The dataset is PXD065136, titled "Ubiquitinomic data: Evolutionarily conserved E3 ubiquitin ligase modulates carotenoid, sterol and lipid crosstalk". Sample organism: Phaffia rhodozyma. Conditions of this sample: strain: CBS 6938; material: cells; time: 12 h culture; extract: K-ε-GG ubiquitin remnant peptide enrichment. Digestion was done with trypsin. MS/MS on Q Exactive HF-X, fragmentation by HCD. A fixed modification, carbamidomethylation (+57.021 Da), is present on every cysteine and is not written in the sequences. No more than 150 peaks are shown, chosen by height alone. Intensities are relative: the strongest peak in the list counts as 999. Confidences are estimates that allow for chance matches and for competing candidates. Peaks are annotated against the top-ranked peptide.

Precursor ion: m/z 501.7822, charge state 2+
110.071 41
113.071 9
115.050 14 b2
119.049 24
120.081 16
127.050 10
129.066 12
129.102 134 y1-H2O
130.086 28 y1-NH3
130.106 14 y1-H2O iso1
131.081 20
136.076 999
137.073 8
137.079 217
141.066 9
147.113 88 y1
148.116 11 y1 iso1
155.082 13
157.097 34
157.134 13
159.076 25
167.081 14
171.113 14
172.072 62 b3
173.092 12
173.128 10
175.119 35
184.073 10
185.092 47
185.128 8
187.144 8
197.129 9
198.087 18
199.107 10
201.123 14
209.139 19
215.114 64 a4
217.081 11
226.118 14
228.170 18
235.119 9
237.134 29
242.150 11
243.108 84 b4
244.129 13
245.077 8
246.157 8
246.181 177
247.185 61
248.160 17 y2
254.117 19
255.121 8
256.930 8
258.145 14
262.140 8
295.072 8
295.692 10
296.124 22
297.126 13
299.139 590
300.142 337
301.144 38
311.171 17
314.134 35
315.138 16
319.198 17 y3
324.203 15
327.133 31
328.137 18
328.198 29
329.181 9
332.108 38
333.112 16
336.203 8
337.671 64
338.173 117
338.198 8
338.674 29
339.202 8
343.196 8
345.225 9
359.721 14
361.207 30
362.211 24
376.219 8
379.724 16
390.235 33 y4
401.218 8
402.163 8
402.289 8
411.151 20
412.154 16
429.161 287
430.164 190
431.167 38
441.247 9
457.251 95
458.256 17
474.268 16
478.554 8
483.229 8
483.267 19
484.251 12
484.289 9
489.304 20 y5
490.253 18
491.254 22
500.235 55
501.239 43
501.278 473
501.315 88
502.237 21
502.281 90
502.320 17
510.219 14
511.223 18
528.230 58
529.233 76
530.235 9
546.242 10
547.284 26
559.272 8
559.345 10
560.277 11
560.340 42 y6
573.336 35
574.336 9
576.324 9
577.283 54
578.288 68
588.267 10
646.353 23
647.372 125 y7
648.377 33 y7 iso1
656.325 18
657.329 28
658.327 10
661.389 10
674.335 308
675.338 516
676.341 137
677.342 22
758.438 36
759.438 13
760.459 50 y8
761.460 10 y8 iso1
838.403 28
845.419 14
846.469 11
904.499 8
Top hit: GGGAISAVAATK
Estimated confidence: 90%
Modifications: none; Elemental formula: C42H75N13O15; Monoisotopic mass: 1001.5506 Da; Error: -0.7 ppm; Matched intensity: 11%; Cleavages seen: 10 of 11; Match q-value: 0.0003; Neutral mass: 1001.550 Da; Order taken from the database: none
Looks chimeric with: YYPSEDVK, charge 2, m/z 500.74; its peaks: y2 246.181, b2 327.133, y3 361.207, y4 490.253, b4 511.223, y5 577.283, y6 674.335